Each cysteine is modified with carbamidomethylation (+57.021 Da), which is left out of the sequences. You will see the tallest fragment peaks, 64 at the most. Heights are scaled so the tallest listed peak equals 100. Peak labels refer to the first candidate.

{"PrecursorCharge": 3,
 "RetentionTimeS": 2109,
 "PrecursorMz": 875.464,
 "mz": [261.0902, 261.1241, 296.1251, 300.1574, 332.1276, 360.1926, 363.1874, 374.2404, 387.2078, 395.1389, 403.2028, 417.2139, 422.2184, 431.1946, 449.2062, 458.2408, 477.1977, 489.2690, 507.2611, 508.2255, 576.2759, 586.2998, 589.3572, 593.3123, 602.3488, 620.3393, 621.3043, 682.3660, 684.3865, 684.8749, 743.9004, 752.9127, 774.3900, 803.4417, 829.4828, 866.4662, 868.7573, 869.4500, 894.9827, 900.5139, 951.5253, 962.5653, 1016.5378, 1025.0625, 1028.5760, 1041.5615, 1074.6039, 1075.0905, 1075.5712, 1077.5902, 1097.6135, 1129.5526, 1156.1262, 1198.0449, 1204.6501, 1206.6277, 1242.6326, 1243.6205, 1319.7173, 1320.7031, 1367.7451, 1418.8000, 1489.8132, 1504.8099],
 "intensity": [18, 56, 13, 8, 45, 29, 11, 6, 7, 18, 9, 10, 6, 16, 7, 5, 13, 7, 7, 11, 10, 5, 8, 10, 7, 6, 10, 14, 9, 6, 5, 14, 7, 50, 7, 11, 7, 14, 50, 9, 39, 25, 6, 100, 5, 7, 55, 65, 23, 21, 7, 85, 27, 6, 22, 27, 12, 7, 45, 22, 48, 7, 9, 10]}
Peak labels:
mz,ion
296.1251,b3-H2O
360.1926,PYV internal
374.2404,y3
449.2062,a4
477.1977,b4
489.2690,y4
507.2611,PYVF internal
602.3488,y5
684.3865,y12++
743.9004,y13-H2O++
752.9127,y13++
803.4417,y21+++
829.4828,y7
866.4662,y15++
869.4500,precursor-H2O+++
894.9827,y16++
900.5139,y8
951.5253,y17++
1016.5378,y18-NH3++
1025.0625,y18++
1028.5760,y9
1074.6039,y19++
1156.1262,y20++
1204.6501,y21++
1367.7451,y12
1504.8099,y13
Peptide: DTPYVFLGNIHPELQAQVLDQVK [99%]
Mods: none
Theoretical neutral mass: 2623.3646 Da
Explained intensity: 46%
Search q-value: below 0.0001
Protein match: Kinase, pfkB family (MXAN_3720, Q1D617)
Residues: 114-136
Neutral mass: 2623.370 Da
Apparently also in the isolation window: MEAVLEDPYILISEK (2+), giving b2 261.0902, b3 332.1276, y3 363.1874, b4 431.1946, y5 589.3572, y9 1077.5902, y10 1206.6277, y11 1319.7173, y13 1489.8132

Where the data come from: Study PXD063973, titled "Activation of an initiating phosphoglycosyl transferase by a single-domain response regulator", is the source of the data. The sample originates from Myxococcus xanthus DK 1622. Recorded for this sample: strain: DK1622 background; material: cells. The proteins were cleaved with trypsin. Tandem mass spectra were obtained on Orbitrap Exploris 480 by means of HCD fragmentation.